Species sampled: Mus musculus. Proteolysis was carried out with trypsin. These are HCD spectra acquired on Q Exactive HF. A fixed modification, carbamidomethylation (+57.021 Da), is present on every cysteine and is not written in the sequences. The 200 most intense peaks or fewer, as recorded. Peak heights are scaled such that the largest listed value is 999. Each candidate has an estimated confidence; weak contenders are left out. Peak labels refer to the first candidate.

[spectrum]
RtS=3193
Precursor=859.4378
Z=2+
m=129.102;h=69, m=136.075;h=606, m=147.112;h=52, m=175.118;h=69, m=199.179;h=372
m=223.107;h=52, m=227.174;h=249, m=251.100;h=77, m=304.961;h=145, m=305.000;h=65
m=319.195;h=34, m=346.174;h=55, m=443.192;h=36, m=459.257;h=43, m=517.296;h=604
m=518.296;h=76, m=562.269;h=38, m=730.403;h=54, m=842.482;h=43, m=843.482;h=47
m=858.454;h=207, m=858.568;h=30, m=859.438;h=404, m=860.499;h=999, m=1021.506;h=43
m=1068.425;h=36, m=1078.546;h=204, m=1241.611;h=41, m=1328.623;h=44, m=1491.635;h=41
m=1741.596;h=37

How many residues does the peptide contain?
Number of residues: 16.

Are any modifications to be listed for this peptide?
No reportable modification.

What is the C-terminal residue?
It is lysine (K).

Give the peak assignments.
136.075	immonium Y
517.296	y5
859.438	parent(2+)
199.179	a2
227.174	b2
1078.546	y11
251.100	internal-YS
518.296	y5+i
129.102	y1-H2O
730.403	y7
223.107	internal-YS-CO
147.112	y1
459.257	b4-H2O
1241.611	y12
319.195	y3

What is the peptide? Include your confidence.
{"ILYSYGYGANVPTTAK": "secure, 99%"}

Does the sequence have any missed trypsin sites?
No site was missed.

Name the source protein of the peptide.
Progesterone immunomodulatory binding factor 1 (Pibf1, E9Q6K3), residues 556 to 571.

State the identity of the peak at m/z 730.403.
m/z 730.403 corresponds to y7, i.e. the last 7 residues (NVPTTAK), charge 1+.